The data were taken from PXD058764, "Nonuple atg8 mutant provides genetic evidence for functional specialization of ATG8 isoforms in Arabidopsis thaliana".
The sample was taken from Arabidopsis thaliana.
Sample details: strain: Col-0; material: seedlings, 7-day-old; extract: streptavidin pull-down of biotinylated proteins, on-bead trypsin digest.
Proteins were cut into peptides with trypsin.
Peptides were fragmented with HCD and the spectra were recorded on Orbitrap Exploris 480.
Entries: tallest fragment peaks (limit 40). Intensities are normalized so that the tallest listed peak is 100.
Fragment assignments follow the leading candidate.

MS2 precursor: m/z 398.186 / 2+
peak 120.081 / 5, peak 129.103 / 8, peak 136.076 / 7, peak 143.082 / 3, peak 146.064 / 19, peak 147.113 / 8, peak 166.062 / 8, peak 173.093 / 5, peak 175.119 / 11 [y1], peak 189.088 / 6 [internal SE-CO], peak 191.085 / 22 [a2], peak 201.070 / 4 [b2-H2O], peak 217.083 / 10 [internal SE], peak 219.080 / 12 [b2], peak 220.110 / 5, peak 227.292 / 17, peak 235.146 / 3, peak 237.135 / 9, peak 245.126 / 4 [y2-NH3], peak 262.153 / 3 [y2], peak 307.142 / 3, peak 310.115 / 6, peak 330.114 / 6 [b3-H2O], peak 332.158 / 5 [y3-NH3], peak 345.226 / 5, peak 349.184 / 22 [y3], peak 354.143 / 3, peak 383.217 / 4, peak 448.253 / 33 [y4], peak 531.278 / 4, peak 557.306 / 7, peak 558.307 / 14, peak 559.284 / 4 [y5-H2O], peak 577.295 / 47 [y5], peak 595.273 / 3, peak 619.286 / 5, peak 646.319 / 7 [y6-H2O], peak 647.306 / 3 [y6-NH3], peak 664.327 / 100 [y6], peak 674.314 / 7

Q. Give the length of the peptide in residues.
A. Its length is 7 residues.

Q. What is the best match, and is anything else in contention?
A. {"MSEVSSR": "high, 99%"}